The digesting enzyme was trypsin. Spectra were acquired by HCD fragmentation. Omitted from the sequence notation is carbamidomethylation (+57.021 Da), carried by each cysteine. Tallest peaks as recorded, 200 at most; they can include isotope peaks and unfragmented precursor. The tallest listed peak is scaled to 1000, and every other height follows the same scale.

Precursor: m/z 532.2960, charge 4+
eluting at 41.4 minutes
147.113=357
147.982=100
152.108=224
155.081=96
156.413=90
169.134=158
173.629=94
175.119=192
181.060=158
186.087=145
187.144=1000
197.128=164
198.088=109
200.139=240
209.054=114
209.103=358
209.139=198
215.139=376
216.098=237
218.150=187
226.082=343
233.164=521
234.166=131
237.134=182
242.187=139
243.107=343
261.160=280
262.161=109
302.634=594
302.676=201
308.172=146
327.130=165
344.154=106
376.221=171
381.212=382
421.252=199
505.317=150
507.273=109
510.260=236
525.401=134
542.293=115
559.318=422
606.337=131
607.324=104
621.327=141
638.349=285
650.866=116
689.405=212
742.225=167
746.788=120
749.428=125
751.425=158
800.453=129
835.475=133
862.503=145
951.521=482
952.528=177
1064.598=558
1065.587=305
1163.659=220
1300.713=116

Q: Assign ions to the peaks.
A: 147.113 -> y(1), 187.144 -> a(2), 197.128 -> b(2)-H2O, 200.139 -> y(2)-H2O, 215.139 -> b(2), 218.150 -> y(2), 308.172 -> AHV internal, 344.154 -> TNQ internal, 376.221 -> y(6)++, 381.212 -> y(3), 421.252 -> IAHV internal, 510.260 -> y(4), 621.327 -> y(5)-NH3, 638.349 -> y(5), 650.866 -> y(11)++, 800.453 -> b(15)-NH3++, 835.475 -> y(15)++, 951.521 -> y(8), 952.528 -> y(8) isotope, 1064.598 -> y(9), 1163.659 -> y(10), 1300.713 -> y(11)

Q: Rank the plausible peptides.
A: LTNQANIAHVLAELKEYAK
Conf.: 99%
Other possibilities: nothing close

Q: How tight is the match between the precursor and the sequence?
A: The mass error is +0.8 ppm, as the calculated m/z is 532.2956.

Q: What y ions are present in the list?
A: y1, y2, y3, y4, y5, y6, y8, y9, y10, y11 and y15.

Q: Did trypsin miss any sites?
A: 1, C-terminal to K15.

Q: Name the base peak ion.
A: m/z 187.144 is due to a(2), that is, the first 2 residues (LT), charge 1+, minus CO.